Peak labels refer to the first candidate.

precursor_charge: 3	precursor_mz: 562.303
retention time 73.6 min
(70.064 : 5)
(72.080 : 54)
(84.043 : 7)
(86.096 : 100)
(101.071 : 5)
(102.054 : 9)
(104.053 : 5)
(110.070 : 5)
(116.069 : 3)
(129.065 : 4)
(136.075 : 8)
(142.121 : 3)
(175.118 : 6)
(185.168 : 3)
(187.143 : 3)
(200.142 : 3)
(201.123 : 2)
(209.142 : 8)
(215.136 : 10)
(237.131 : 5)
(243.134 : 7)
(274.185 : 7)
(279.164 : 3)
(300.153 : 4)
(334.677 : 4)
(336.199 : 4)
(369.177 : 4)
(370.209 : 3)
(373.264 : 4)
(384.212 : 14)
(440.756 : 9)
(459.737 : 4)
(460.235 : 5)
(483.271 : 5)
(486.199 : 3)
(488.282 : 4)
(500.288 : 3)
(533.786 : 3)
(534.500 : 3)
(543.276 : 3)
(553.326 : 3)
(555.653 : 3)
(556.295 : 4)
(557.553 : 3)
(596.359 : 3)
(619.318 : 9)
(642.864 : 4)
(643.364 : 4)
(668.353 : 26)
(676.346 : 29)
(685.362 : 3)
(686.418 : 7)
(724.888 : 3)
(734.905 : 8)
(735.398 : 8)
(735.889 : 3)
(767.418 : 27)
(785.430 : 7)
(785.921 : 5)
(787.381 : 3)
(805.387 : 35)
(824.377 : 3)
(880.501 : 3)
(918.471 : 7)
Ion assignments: 175.118 -> y1, 274.185 -> y2, 488.282 -> y4, 619.318 -> y5, 676.346 -> y6, 805.387 -> y7, 918.471 -> y8, 459.737 -> y8^2, 724.888 -> y13^2, 237.131 -> b2, 336.199 -> b3, 483.271 -> b4, 668.353 -> b6, 334.677 -> b6^2, 767.418 -> b7, 384.212 -> b7^2, 880.501 -> b8, 440.756 -> b8^2, 533.786 -> b10^2, 787.381 -> y7-H2O, 209.142 -> a2, 556.295 -> precursor-H2O^3, 243.134 -> int. LE, 300.153 -> int. LEG, 72.080 -> imm. V, 84.043 -> imm. E-H2O, 86.096 -> imm. L/I, 101.071 -> imm. Q, 102.054 -> imm. E, 104.053 -> imm. M, 110.070 -> imm. H
Suggested sequence: HVVFGQVLEGMDVVR
Confidence in the match: 99%
Other candidates: none found
Molecular formula: C75H121N21O21S; Calculated monoisotopic mass: 1683.8767 Da; Share of listed intensity explained: 75%; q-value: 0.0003; Protein match: Peptidyl-prolyl cis-trans isomerase (L484_017475, W9QW97); Residues: 219-233; Observed mass: 1683.887 Da; Order taken from the database: H1-V2, G5-Q6, D12-V13

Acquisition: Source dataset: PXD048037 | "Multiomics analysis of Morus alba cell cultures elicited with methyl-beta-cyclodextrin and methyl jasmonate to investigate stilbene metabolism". Sample source (organism): Morus alba. Conditions of this sample: material: suspension culture cells; extract: total protein, phenol extraction, tryptic digest; treatment: control (unelicited); time: 72 h. Proteins were cut into peptides with trypsin. The measurements used 6550 iFunnel Q-TOF LC/MS as the mass spectrometer and CID for fragmentation.